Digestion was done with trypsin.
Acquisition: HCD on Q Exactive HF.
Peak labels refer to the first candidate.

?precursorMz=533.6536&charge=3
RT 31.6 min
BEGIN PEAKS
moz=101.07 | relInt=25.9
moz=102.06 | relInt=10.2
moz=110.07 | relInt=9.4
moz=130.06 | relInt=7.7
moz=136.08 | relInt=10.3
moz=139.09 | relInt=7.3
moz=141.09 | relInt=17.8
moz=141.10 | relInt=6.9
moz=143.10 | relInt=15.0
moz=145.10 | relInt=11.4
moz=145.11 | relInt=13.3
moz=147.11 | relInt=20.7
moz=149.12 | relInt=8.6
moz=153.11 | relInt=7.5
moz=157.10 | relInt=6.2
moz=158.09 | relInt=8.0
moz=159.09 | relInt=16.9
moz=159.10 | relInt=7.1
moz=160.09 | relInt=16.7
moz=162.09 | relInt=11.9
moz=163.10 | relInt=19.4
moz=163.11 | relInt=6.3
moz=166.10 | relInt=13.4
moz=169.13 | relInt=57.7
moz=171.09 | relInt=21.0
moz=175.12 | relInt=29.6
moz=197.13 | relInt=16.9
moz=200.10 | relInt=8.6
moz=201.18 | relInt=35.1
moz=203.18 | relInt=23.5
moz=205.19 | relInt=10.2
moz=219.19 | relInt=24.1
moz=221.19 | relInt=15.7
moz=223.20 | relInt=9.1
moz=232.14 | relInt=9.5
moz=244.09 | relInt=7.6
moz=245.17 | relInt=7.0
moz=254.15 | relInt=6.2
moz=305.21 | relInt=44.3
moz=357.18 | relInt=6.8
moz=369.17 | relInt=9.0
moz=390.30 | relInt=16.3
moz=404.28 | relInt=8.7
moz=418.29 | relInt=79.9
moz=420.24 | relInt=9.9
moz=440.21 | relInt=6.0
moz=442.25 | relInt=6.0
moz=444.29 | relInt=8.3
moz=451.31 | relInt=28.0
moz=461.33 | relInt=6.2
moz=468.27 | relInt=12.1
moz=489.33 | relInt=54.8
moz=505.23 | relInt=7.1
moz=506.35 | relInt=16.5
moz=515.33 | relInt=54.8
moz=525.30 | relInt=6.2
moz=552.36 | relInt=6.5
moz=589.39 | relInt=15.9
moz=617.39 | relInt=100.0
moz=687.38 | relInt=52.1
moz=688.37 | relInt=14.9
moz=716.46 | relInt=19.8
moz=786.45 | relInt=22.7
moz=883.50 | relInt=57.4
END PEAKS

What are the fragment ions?
175.12 is y1 | 232.14 is y2 | 444.29 is y4 | 515.33 is y5 | 687.38 is y7 | 786.45 is y8 | 883.50 is y9 | 442.25 is y9++ | 418.29 is b1 | 489.33 is b2 | 617.39 is b3 | 716.46 is b4 | 158.09 is y1-NH3 | 390.30 is a1 | 461.33 is a2 | 589.39 is a3 | 157.10 is VG internal | 169.13 is VP-CO internal | 197.13 is VP internal | 200.10 is AQ internal | 244.09 is GDA internal | 254.15 is PVG internal | 357.18 is GDAL internal | 369.17 is PVGD internal | 440.21 is PVGDA internal | 101.07 is Imm-Q

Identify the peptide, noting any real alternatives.
1. [iTRAQ8plex]-IAQVPVGDALVGR [firm, 99%]

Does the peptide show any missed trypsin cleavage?
No.